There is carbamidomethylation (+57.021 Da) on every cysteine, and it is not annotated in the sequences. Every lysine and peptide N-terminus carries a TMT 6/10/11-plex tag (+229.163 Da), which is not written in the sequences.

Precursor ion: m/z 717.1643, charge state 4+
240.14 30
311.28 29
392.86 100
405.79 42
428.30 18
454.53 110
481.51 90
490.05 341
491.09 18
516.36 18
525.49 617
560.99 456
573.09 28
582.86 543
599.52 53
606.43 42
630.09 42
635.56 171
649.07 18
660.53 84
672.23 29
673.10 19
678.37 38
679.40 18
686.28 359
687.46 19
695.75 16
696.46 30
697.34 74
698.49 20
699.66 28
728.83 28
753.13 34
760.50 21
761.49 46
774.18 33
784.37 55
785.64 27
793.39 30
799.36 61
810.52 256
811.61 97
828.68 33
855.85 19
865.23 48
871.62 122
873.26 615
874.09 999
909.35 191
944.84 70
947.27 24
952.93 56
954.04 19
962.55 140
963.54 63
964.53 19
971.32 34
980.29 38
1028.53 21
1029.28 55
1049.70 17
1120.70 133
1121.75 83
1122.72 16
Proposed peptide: ALPADLPAAAPEEAKPDFLNK 99%
PTMs: only the fixed ones
Molecular formula: C123[13C]12H216N27[15N]3O37
Theoretical neutral mass: 2864.6256 Da
Matched intensity: 61%
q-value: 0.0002
Protein match: RRP15-like protein (PAPYR_3575, A0ABQ8UQ78)
Location: 121-141
Neutral mass: 2864.628 Da
Residues whose order the peaks leave open: A1-D5, P11-E12, E13-A14, P16-K21
Assignments: {"525.49": "b9^2", "873.26": "y11^2", "582.86": "y11^3", "560.99": "b10^2", "686.28": "y15^3", "490.05": "y2 or b8^2", "810.52": "b6", "909.35": "y12^2", "962.55": "y6", "1120.70": "b10", "454.53": "b7^2", "811.61": "b6 iso1", "660.53": "y7^2", "1121.75": "b10 iso1", "697.34": "b5", "963.54": "y6 iso1", "980.29": "y14^2", "774.18": "b14^2", "1028.53": "y15^2", "760.50": "y9^2", "698.49": "b5 iso1"}

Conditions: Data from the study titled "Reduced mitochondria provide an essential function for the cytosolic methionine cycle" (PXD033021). The sample was sourced from Paratrimastix pyriformis. Recorded for this sample: material: cells; tmt channels: differential centrifugation subcellular fractions (LOPIT). The protease here was trypsin. MS instrument: Orbitrap Fusion | fragmentation: CID. Expect fragment mass errors of up to 0.5 m/z.